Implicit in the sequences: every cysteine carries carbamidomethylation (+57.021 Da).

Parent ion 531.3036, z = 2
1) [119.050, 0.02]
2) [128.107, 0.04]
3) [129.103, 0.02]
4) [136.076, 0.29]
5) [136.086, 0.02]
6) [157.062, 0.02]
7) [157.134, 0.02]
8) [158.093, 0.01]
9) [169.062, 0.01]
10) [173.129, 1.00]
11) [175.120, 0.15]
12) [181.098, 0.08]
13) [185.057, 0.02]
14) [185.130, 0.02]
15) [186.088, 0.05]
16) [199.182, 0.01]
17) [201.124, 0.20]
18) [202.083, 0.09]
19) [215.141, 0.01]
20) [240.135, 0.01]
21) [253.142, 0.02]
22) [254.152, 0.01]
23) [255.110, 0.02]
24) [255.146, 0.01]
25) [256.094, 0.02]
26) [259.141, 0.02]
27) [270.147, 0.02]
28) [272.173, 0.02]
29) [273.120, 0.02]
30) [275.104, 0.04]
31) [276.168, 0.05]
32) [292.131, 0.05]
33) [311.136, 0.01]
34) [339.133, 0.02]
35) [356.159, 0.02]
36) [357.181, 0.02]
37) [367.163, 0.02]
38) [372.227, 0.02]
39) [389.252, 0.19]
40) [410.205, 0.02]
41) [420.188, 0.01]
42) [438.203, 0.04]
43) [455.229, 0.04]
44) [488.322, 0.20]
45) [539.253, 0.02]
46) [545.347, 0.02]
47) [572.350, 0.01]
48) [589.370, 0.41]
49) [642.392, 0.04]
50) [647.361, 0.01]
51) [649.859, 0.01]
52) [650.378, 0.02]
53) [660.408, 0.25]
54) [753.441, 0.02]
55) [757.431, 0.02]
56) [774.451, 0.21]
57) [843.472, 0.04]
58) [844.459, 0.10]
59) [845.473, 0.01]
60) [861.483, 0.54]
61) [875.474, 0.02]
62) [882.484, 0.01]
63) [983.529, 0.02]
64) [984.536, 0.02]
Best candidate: SLSNATVLTR
Estimated confidence: confident
PTMs: none; Protein match: Fanconi anemia group E protein (FANCE, Q9HB96); Position in protein: 356-365; Organism: Homo sapiens; Neutral mass: 1060.593 Da; Residues whose order the peaks leave open: S1-L2
Matched peaks:
1) [119.050, 0.02] "?"
2) [128.107, 0.04] "?"
3) [129.103, 0.02] "?"
4) [136.076, 0.29] "?"
5) [136.086, 0.02] "?"
6) [157.062, 0.02] "?"
7) [157.134, 0.02] "?"
8) [158.093, 0.01] "y1-NH3"
9) [169.062, 0.01] "?"
10) [173.129, 1.00] "a2"
11) [175.120, 0.15] "y1"
12) [181.098, 0.08] "?"
13) [185.057, 0.02] "?"
14) [185.130, 0.02] "?"
15) [186.088, 0.05] "internal-NA"
16) [199.182, 0.01] "?"
17) [201.124, 0.20] "b2"
18) [202.083, 0.09] "internal-SN"
19) [215.141, 0.01] "internal-LT"
20) [240.135, 0.01] "?"
21) [253.142, 0.02] "?"
22) [254.152, 0.01] "?"
23) [255.110, 0.02] "internal-SNA-H2O"
24) [255.146, 0.01] "?"
25) [256.094, 0.02] "?"
26) [259.141, 0.02] "y2-NH3"
27) [270.147, 0.02] "b3-H2O"
28) [272.173, 0.02] "?"
29) [273.120, 0.02] "internal-SNA"
30) [275.104, 0.04] "?"
31) [276.168, 0.05] "y2"
32) [292.131, 0.05] "?"
33) [311.136, 0.01] "?"
34) [339.133, 0.02] "?"
35) [356.159, 0.02] "?"
36) [357.181, 0.02] "?"
37) [367.163, 0.02] "?"
38) [372.227, 0.02] "y3-NH3"
39) [389.252, 0.19] "y3"
40) [410.205, 0.02] "?"
41) [420.188, 0.01] "?"
42) [438.203, 0.04] "?"
43) [455.229, 0.04] "b5-H2O"
44) [488.322, 0.20] "y4"
45) [539.253, 0.02] "?"
46) [545.347, 0.02] "?"
47) [572.350, 0.01] "?"
48) [589.370, 0.41] "y5"
49) [642.392, 0.04] "y6-H2O"
50) [647.361, 0.01] "?"
51) [649.859, 0.01] "?"
52) [650.378, 0.02] "?"
53) [660.408, 0.25] "y6"
54) [753.441, 0.02] "?"
55) [757.431, 0.02] "y7-NH3"
56) [774.451, 0.21] "y7"
57) [843.472, 0.04] "y8-H2O"
58) [844.459, 0.10] "y8-NH3"
59) [845.473, 0.01] "?"
60) [861.483, 0.54] "y8"
61) [875.474, 0.02] "?"
62) [882.484, 0.01] "?"
63) [983.529, 0.02] "?"
64) [984.536, 0.02] "?"

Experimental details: Sampled organism(s): Homo sapiens. Fragmentation mode: HCD.